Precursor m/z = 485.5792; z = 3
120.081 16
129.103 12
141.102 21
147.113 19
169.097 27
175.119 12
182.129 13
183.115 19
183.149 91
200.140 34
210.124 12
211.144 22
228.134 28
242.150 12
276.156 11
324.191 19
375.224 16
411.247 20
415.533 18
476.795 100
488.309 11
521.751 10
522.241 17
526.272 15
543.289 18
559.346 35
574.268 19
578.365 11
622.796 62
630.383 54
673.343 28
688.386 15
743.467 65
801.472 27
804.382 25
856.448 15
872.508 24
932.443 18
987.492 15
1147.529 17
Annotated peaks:
  175.119 y1 +R
  411.247 y3 +HV
  526.272 y4 +D
  673.343 y5 +F
  804.382 y6 +M
  932.443 y7 +Q
  1147.529 y9 +SQ
  574.268 y9(2+)
  622.796 y10(2+) +P
  415.533 y10(3+)
  211.144 b2 +PL
  521.751 y8-18(2+)
  522.241 y8-17(2+)
  183.149 a2
  120.081 F immonium
Shortlist: {"PLPSQQMFDHVR": "very high, 99%"}
PTMs: none | Chemical formula: C64H99N19O18S | Error: +1.5 ppm | Matched intensity: 38% | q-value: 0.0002 | From protein: Protein disulfide-isomerase TMX3 (Tmx3, Q8BXZ1) | Protein positions: 139-150 | Protein's organism: Mus musculus | Observed mass: 1453.716 Da | Residues whose order the peaks leave open: P1-L2, S4-Q5, H10-V11

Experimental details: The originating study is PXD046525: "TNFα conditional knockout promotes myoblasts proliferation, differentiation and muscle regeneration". Taxon: Mus musculus. Recorded for this sample: material: primary myoblasts; genotype: floxed control (Tnf flox); time: 2 days differentiation; extract: cytoplasmic protein fraction. The proteins had been digested by trypsin. The spectra come from Orbitrap Exploris 480, and fragmentation was by HCD.